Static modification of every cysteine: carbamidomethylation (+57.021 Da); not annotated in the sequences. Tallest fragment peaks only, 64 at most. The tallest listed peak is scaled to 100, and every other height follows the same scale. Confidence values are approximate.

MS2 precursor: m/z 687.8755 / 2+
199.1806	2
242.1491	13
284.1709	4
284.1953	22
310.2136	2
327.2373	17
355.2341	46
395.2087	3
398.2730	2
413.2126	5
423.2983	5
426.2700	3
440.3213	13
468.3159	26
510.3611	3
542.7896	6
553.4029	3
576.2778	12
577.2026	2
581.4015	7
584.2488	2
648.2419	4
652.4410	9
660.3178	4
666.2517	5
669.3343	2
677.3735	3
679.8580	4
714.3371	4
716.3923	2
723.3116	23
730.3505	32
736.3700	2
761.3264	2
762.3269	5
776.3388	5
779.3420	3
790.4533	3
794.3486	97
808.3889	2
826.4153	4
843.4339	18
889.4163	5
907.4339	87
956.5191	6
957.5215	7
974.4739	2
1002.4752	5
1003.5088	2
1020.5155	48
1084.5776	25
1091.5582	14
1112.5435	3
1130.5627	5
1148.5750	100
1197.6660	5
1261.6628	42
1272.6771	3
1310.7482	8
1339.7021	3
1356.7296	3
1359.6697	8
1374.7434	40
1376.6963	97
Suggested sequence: ILGALIAM(+15.99)YEHK (prob. 0.99)
Modified residues: oxidation on M8 | Chemical formula: C63H103N15O17S | Calculated mass: 1373.7377 Da | Mass error: -0.9 ppm | Matched intensity: 78% | Cleavages seen: 10 of 11 | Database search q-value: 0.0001 | Source protein: Glucose-6-phosphate isomerase (Gpi, P06745) | Location: 486-497 | Neutral mass: 1373.736 Da | Order taken from the database: H11-K12
Labelled peaks:
  1148.5750 y10
  794.3486 y6
  907.4339 y7
  1020.5155 y8
  355.2341 b4
  1261.6628 y11
  1374.7434 prec
  730.3505 y6-CH4SO
  468.3159 b5
  1084.5776 y10-CH4SO
  723.3116 y5
  284.1953 b3
  843.4339 y7-CH4SO
  327.2373 a4
  1091.5582 y9
  440.3213 a5
  242.1491 internal-LGA
  576.2778 y4
  652.4410 b7
  581.4015 b6
  957.5215 y8-CH4SO M+1
  956.5191 y8-CH4SO
  1130.5627 y10-H2O
  1197.6660 y11-CH4SO
  413.2126 y3
  776.3388 y6-H2O
  889.4163 y7-H2O
  284.1709 y2
  395.2087 y3-H2O
  553.4029 a6
  199.1806 a2
  577.2026 internal-M(+15.99)YEH

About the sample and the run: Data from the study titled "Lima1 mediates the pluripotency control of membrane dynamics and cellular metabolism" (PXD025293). Organism: Mus musculus. Experimental condition: treatment: proximity-dependent biotinylation of Lima1 interactors; extract: anti-biotin antibody enrichment of biotinylated peptides. The peptides result from digestion with trypsin. Analysis was carried out on timsTOF Pro. These are deconvoluted peaks, so an ion of higher charge, the precursor included, can appear at its 1+ m/z.